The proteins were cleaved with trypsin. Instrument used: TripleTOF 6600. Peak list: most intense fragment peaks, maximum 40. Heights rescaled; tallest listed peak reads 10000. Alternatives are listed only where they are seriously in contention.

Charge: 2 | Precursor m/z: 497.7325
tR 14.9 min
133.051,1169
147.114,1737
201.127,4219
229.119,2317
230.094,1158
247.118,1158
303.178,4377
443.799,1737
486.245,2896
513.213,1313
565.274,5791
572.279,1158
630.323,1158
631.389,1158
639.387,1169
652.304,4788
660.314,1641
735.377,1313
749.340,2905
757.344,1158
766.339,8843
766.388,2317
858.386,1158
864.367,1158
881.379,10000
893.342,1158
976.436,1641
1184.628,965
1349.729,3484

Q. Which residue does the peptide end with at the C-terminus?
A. Arginine, symbol R.

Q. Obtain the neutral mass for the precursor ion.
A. Neutral mass: 993.450 Da; formula: (m/z − 1.00728) × 2.

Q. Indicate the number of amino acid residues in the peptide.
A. It contains 8 residues.

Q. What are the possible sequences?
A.
  IDNSFDQR | very high, 99%

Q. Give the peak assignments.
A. 229.119 [b(2)] | 303.178 [y(2)] | 565.274 [y(4)] | 652.304 [y(5)] | 881.379 [y(7)]

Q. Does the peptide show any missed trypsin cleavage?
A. No missed sites.